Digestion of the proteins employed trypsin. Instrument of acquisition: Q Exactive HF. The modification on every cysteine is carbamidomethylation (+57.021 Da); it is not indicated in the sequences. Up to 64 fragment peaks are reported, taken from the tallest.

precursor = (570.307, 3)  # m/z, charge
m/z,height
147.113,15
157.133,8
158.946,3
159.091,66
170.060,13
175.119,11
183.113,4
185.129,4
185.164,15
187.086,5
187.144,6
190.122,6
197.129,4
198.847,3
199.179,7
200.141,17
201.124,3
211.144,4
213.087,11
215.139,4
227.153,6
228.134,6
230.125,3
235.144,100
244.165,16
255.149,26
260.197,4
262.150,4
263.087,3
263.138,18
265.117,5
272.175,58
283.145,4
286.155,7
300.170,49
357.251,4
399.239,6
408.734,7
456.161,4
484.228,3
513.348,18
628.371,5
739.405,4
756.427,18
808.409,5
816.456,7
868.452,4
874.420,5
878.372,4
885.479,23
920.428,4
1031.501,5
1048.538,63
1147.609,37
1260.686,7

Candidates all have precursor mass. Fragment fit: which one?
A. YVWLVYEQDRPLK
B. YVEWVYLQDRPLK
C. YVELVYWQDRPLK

YVWLVYEQDRPLK, choice A. A count of matched b and y ions gives 11 for A, 7 for B and 7 for C.

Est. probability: 0.99
Peaks accounted for: 147.113 is y1, 159.091 is immonium W, 211.144 is int. PL, 235.144 is a2, 260.197 is y2, 263.138 is b2, 272.175 is int. WL-CO, 286.155 is int. VW, 300.170 is int. WL, 357.251 is y3, 399.239 is int. VWL, 513.348 is y4, 628.371 is y5, 739.405 is y6-NH3, 756.427 is y6, 868.452 is y7-NH3, 885.479 is y7, 1031.501 is y8-NH3, 1048.538 is y8, 1147.609 is y9, 1260.686 is y10